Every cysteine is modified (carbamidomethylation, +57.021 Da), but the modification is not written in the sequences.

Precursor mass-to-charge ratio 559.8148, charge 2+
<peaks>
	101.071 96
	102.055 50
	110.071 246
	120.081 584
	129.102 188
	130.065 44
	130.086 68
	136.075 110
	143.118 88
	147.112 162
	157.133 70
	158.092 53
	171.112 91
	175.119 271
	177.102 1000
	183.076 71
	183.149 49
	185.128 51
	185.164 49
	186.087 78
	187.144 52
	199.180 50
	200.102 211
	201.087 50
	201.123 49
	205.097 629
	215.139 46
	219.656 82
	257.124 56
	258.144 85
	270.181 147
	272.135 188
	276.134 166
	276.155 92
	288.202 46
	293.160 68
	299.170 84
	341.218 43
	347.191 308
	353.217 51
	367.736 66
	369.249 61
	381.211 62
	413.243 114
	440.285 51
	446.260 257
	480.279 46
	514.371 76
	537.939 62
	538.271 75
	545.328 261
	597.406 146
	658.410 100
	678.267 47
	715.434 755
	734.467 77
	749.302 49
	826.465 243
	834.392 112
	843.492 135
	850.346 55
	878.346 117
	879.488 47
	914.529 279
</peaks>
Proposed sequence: GFAQGIVVAEK 99%
Calculated monoisotopic mass: 1117.6132 Da
Intensity explained: 71%
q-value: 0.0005
Neutral mass: 1117.615 Da
Peak labels: 177.102 (a2); 715.434 (y7); 205.097 (b2); 120.081 (Imm-F); 347.191 (y3); 914.529 (y9); 545.328 (y5); 446.260 (y4); 826.465 (y8-NH3); 200.102 (internal AQ); 129.102 (y1-H2O); 276.134 (b3); 147.112 (y1); 270.181 (internal GIV); 843.492 (y8); 413.243 (y8-H2O²⁺); 658.410 (y6); 101.071 (Imm-Q); 276.155 (y2); 171.112 (internal GI); 143.118 (internal GI-CO); 258.144 (y2-H2O); 299.170 (internal QGI); 186.087 (internal QG); 183.076 (internal AE-H2O); 130.086 (y1-NH3); 369.249 (internal GIVV); 257.124 (internal AQG); 158.092 (internal QG-CO); 102.055 (Imm-E); 201.087 (internal AE)

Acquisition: Sample details: organism: Homo sapiens; material: ancient dental calculus; protein fraction: insoluble (GuHCl). The digestion used trypsin.